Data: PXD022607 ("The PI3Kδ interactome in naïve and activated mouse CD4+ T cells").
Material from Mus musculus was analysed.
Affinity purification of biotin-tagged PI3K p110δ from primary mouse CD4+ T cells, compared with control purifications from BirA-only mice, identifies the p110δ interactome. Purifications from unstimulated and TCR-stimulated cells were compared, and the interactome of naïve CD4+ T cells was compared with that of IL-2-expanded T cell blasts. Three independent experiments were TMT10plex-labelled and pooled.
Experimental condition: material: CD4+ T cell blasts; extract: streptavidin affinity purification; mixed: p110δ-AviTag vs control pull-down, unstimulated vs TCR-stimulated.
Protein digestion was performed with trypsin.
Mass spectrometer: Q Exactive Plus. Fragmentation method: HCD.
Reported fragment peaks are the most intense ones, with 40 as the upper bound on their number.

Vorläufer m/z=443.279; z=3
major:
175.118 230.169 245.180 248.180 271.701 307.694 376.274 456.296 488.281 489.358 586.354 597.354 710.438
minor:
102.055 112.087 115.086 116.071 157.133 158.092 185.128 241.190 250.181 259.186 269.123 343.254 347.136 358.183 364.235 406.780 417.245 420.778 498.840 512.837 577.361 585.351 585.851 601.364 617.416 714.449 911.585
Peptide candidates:
  (tmt)-IRDLIAIER (confident, 99%)
Molecular formula: C56[13C]4H107N16[15N]O16
Share of listed intensity explained: 58%
Bonds covered: 8 of 8
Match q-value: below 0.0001
Source protein: Peptide-N(4)-(N-acetyl-beta-glucosaminyl)asparagine amidase (Ngly1, Q9JI78)
Protein positions: 101-109
Taxon: Mus musculus
Precursor neutral mass: 1326.815 Da
Interpreted peaks: y1 (175.118), b3^2 (307.694), y4 (488.281), b3-NH3 (597.354), tag ion (230.169), b6^2 (456.296), b4-NH3 (710.438), b5^2 (420.778), y6 (714.449), y5 (601.364), b2^2 (250.181), b4^2 (364.235), y3 (417.245), b7^2 (512.837), y1-NH3 (158.092), b1 (343.254), IA-CO internal (157.133), b8^2 (577.361), Imm-R-NH3 (112.087), b6 (911.585), IA internal (185.128), Imm-E (102.055)